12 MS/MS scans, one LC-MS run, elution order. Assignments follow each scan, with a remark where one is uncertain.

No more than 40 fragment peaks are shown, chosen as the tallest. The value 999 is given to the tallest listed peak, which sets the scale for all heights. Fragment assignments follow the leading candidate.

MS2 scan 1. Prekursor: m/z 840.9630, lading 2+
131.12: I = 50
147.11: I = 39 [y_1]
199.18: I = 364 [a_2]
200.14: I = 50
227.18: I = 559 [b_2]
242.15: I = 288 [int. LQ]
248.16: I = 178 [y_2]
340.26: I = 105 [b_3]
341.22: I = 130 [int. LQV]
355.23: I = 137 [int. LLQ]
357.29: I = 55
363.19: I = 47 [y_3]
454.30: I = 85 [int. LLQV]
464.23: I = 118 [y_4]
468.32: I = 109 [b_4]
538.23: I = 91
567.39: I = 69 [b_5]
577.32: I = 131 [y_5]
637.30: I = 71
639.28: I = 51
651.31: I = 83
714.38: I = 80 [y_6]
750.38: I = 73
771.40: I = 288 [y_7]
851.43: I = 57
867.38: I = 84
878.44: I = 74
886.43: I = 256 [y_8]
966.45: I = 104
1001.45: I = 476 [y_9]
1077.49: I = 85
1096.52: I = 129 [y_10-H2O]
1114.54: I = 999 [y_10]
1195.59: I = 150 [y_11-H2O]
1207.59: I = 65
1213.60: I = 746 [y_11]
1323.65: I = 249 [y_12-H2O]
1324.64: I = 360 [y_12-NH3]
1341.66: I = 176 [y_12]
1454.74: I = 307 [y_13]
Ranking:
- ILLQVLDDGHLTDTK | 0.99

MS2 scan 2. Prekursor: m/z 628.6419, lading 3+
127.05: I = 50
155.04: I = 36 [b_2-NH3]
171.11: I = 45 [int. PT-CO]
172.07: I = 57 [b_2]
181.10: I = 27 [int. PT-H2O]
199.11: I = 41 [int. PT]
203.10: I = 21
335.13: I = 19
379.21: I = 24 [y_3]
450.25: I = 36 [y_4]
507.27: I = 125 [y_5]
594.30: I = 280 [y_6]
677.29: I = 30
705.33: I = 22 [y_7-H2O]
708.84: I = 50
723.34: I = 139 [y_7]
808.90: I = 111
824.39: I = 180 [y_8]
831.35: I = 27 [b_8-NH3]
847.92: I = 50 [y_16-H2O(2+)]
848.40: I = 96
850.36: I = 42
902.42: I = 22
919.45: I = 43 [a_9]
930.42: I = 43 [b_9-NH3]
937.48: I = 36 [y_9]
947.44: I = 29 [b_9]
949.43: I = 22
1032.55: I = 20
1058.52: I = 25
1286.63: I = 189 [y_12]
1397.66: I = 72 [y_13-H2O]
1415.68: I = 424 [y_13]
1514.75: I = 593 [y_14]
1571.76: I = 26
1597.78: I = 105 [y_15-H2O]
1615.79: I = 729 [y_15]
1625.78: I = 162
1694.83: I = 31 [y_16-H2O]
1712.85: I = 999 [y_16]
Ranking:
- GNPTVEVEVLTESGAFGR + a sodium ion in place of a proton (+21.982 Da) (site open) | 0.90

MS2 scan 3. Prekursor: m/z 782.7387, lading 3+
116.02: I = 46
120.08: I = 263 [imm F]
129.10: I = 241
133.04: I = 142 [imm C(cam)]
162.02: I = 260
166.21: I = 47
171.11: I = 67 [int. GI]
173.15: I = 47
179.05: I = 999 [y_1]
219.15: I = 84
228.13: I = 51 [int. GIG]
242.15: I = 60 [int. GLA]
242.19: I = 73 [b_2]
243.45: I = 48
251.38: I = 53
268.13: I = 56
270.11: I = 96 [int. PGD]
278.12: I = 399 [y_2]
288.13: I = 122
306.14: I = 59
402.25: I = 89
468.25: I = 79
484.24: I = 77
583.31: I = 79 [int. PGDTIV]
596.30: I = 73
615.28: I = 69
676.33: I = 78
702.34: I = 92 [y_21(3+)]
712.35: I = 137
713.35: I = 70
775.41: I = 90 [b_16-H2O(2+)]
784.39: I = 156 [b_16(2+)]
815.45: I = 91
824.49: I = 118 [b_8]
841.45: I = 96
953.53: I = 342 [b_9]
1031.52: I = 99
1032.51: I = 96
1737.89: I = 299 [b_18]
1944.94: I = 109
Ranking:
- IKPGDTIVEPTSGNTGIGLAFVC[Carbamidomethyl] | 0.90

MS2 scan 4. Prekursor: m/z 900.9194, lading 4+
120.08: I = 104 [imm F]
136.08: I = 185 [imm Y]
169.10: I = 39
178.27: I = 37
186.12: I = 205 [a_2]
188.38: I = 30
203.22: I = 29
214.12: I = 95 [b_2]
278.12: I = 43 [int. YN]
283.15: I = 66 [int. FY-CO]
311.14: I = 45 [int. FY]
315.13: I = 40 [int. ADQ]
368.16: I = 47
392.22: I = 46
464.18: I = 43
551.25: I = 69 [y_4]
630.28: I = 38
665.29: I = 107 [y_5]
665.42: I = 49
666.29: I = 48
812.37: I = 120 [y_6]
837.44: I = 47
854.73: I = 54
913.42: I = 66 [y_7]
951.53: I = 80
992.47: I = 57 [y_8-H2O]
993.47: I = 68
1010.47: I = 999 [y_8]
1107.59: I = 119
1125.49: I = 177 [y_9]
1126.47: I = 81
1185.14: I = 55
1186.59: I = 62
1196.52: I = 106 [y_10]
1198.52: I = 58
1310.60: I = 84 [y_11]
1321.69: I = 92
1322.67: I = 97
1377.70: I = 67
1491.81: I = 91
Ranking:
- NVADQIGATTHVGNVLSSDTFYNADPTFNDAW[Dioxidation]K | 0.40

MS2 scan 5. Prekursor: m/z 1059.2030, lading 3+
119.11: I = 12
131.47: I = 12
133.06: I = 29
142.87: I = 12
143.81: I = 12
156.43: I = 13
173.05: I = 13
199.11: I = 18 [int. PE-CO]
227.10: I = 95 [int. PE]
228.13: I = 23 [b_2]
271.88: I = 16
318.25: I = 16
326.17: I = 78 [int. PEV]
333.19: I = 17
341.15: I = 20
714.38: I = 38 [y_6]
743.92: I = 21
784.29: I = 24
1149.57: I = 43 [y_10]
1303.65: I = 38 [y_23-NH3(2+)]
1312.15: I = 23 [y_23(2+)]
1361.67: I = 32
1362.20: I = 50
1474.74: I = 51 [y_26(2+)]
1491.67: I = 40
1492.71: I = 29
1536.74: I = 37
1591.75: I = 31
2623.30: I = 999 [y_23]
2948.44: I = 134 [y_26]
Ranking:
- INPEVPVDLVIDH[Carbamidomethyl]SVQVDSYANPEALER | 0.25

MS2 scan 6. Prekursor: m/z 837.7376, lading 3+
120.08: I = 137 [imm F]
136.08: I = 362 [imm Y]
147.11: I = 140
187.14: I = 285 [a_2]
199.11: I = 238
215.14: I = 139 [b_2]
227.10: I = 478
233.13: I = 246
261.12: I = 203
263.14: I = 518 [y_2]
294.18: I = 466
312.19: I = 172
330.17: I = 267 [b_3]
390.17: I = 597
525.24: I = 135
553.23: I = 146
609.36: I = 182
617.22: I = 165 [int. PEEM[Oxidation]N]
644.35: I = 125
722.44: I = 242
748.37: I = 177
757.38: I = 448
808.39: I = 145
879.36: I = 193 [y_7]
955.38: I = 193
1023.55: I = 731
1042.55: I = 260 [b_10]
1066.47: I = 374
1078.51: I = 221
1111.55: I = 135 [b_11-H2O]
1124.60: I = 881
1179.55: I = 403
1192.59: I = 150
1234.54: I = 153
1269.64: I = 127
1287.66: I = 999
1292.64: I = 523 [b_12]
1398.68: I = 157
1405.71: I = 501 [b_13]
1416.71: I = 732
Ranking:
- TLDIGGDKELSYLNLPEEM[Oxidation]NPF | 0.90

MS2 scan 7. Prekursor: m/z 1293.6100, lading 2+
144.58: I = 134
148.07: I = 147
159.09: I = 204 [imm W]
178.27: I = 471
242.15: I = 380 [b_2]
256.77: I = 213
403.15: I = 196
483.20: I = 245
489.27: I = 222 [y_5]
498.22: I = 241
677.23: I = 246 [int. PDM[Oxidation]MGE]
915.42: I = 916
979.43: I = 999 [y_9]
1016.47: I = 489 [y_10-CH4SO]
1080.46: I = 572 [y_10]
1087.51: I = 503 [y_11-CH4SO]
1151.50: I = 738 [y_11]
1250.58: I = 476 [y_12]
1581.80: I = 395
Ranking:
- IQQGWFDFDVVVATPDM[Oxidation]MGEVGK via the M+1 peak | 0.45
- IQQGWFDFDVVVATPDMM[Oxidation]GEVGK via the M+1 peak | 0.45

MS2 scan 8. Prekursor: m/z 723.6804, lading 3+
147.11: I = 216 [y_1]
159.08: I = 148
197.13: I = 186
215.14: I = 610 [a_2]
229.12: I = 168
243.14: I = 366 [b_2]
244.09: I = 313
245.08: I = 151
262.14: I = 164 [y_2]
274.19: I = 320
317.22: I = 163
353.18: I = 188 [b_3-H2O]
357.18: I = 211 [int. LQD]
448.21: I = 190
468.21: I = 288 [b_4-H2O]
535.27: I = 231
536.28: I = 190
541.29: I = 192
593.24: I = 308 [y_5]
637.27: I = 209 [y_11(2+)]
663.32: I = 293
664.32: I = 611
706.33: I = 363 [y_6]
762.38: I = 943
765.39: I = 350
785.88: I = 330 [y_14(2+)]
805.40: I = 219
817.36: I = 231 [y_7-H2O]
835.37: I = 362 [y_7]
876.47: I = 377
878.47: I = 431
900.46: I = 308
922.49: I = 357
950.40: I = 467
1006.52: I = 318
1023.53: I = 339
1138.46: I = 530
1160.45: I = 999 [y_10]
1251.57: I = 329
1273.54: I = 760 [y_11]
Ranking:
- ELQDIIAILGMDELSDEDK, carrying a sodium ion in place of a proton (+21.982 Da) at an undetermined site | 0.90

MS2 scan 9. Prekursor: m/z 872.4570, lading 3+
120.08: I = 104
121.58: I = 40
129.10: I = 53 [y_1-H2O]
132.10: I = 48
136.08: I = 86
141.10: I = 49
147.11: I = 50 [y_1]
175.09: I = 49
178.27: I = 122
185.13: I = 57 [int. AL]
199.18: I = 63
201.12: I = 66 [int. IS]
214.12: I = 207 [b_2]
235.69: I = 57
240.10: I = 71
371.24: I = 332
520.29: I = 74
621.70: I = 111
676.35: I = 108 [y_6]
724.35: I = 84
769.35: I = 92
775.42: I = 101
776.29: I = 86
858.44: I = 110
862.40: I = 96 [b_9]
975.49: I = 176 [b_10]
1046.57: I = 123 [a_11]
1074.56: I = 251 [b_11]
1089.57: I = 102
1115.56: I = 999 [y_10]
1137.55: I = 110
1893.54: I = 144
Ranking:
- NVEQAGAVALVLEAIPNDLAEEISK plus a sodium ion in place of a proton (+21.982 Da), site not determined | 0.40

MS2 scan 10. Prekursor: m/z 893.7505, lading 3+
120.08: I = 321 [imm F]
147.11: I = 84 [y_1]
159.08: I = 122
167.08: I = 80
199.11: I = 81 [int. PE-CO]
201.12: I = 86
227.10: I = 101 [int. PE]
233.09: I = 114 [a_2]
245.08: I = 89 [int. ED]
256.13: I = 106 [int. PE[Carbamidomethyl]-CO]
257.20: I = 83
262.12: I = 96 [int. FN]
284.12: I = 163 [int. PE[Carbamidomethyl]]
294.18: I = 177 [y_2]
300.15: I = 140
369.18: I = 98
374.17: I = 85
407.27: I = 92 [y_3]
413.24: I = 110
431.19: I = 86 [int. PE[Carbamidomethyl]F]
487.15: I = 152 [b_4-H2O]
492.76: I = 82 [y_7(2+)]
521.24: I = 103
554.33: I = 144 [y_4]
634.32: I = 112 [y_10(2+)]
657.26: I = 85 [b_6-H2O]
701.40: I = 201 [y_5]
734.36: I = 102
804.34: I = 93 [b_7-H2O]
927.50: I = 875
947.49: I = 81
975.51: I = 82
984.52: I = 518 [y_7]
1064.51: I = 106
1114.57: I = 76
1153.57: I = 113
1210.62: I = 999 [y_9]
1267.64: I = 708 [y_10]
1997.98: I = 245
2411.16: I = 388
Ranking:
- EMEDLGFTDFNLGPEPE[Carbamidomethyl]FFLFK | 0.35
- EMEDLGFTDFNLGPE[Carbamidomethyl]PEFFLFK | 0.05

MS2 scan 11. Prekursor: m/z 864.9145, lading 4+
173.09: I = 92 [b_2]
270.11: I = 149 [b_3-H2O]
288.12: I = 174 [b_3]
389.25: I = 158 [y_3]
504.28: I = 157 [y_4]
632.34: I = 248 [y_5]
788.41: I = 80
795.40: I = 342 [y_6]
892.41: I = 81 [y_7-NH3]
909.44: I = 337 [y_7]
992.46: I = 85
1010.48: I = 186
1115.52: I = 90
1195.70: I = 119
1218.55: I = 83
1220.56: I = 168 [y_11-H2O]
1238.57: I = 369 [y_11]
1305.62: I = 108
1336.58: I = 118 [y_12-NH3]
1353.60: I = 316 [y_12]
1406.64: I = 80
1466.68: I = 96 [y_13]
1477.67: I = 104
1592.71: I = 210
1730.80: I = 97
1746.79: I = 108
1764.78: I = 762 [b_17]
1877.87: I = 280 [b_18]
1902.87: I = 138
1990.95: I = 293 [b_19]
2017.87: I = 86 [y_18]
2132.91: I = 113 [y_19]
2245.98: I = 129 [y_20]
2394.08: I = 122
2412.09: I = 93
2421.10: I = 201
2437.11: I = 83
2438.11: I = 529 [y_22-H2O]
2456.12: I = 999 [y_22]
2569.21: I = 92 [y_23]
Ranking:
- ATDATIDSLLPLLDDGDILIDGGNTNYQDTIR with a calcium ion in place of two protons (+37.947 Da); the site is not settled | 0.90

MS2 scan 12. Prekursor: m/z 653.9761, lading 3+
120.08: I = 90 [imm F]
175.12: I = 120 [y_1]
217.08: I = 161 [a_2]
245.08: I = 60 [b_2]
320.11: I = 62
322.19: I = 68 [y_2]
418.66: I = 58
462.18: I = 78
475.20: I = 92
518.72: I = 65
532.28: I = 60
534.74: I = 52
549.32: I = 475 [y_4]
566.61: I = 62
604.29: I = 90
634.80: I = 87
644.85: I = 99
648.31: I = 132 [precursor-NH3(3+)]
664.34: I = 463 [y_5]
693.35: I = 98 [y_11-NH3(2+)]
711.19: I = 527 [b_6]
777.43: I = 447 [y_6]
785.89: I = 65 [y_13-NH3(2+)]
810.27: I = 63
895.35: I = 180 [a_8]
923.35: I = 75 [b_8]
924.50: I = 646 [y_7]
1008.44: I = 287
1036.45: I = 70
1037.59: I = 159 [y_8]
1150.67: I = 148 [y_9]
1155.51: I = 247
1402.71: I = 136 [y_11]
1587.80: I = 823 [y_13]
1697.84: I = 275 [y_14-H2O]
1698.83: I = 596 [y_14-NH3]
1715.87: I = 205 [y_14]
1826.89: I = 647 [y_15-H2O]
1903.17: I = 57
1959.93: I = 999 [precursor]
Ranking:
- DEQGQDVLLFIDNIFR, carrying a calcium ion in place of two protons (+37.947 Da) at an undetermined site | 0.90

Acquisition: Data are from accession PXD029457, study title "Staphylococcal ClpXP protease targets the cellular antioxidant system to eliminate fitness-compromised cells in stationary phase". The sample was obtained from Staphylococcus aureus. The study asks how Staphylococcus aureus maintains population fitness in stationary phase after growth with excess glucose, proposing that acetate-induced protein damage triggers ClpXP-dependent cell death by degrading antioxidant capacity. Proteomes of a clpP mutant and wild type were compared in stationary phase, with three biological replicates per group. Cleavage enzyme: trypsin. For these measurements the instrument was Orbitrap Fusion Lumos.